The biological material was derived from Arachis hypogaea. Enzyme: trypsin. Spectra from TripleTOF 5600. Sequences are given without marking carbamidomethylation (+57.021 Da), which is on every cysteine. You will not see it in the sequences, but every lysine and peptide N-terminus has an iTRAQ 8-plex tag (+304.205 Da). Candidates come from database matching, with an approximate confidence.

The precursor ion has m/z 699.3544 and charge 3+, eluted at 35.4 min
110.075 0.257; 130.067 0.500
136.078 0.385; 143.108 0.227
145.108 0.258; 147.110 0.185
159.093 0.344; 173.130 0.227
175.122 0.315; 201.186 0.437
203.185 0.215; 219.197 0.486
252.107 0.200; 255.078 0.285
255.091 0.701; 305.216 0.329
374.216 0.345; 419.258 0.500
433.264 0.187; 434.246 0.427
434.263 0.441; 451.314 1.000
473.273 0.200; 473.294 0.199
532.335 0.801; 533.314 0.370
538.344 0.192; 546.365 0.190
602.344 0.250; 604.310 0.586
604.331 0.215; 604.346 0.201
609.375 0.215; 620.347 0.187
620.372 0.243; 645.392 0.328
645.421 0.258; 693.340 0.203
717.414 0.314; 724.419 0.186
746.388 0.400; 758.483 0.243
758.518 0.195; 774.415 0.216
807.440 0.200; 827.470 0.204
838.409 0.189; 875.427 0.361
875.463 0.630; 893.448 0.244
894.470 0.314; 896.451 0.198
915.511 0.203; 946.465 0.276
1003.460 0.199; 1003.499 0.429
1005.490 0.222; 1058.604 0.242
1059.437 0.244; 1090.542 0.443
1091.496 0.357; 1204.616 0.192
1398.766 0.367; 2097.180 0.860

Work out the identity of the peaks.
- y1 +R, 175.12
- y3 +QA, 374.22
- y4 +V, 473.29
- y5 +M, 604.33
- y6 +L, 717.41
- y8 +DN, 946.47
- y9 +G, 1003.50
- y10 +S, 1090.54
- b1 +E, 434.26
- b2 +V, 533.31
- b3 +S, 620.35
- b3-H2O, 602.34
- b5-H2O, 875.46
- Imm-W, 159.09
- whole tag, 305.22

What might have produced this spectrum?
EVSWSISGDNLMVQAR (confidence 0.99)

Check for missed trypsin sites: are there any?
Zero missed sites.

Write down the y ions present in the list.
y1, y3, y4, y5, y6, y8, y9 and y10.